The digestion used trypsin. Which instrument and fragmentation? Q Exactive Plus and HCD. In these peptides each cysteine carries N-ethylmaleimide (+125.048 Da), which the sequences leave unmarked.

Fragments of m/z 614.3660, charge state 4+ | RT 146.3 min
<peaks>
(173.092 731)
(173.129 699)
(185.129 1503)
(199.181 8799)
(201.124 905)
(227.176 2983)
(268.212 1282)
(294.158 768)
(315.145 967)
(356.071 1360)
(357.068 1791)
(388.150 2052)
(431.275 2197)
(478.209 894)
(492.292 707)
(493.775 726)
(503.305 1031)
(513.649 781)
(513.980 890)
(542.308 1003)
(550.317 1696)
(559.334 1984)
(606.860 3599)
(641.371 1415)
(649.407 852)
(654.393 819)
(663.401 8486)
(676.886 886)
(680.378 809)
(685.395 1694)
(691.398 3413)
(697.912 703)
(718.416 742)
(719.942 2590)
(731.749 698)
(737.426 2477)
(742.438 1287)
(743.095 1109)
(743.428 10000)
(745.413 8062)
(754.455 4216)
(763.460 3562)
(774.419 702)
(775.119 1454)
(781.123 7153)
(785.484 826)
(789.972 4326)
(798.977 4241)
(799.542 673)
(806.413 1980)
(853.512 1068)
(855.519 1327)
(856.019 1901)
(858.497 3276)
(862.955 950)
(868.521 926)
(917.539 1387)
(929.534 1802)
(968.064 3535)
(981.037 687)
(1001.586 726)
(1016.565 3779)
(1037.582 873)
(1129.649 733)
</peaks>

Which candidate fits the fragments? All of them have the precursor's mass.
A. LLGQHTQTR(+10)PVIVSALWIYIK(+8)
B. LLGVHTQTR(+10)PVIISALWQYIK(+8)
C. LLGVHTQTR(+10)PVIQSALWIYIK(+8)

Answer: B, LLGVHTQTR(+10)PVIISALWQYIK(+8). Compare the matched b and y ions: 6 for A, 21 for B and 14 for C.

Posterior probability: 0.99
Marked peaks: internal IS-CO (173.129); internal AL (185.129); a2 (199.181); internal IS (201.124); b2 (227.176); y2 (268.212); internal GVH (294.158); internal WQ (315.145); y3 (431.275); internal WQY (478.209); y4-NH3 (542.308); y4 (559.334); b11(2+) (606.860); b12-H2O(2+) (654.393); b12(2+) (663.401); y17(3+) (691.398); b13(2+) (719.942); y19(3+) (743.428); y5 (745.413); b14-H2O(2+) (754.455); b14(2+) (763.460); y20(3+) (781.123); b15-H2O(2+) (789.972); b15(2+) (798.977); y14(2+) (853.512); b16(2+) (855.519); b16(2+) isotope (856.019); y6 (858.497); y15(2+) (917.539); y7 (929.534); y16(2+) (968.064); y8 (1016.565); y9 (1129.649)